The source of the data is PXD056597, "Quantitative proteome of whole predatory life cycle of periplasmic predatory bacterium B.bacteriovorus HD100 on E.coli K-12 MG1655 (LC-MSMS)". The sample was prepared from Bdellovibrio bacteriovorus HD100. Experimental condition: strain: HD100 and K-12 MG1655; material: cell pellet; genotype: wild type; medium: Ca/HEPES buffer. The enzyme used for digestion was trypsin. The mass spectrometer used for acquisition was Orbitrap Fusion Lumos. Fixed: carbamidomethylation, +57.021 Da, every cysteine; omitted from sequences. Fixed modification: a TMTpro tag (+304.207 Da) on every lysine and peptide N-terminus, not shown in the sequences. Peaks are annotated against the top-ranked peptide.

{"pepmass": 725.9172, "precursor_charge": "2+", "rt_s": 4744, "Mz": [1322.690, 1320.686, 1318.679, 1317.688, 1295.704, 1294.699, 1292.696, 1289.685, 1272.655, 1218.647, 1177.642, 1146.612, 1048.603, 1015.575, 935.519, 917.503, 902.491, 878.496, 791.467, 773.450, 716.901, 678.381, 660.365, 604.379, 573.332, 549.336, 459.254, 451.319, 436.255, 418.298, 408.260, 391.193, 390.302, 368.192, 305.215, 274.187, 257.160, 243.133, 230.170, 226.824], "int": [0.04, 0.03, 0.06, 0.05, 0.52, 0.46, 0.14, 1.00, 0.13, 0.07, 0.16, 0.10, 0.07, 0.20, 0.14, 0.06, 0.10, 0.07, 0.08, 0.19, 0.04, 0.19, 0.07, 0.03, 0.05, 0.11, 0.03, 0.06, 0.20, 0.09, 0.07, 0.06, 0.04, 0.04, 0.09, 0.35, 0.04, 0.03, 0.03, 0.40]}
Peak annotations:
  257.160 y2-17
  274.187 y2
  305.215 cleaved tag
  408.260 a1
  436.255 b1
  549.336 b2
  573.332 y5
  660.365 y6
  678.381 b3
  773.450 y7
  791.467 b4
  878.496 b5
  902.491 y8
  917.503 b6-18
  935.519 b6
  1015.575 y9
  1048.603 b7
  1177.642 b8
Peptide call: MIELSGLEVR (confidence 99%)
Modified residues: only the fixed ones
Chemical formula: C57[13C]7H112N14[15N]2O19S
Theoretical neutral mass: 1449.8186 Da
Precursor error: +0.9 ppm
Explained intensity: 39%
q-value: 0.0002
Measured neutral mass: 1449.820 Da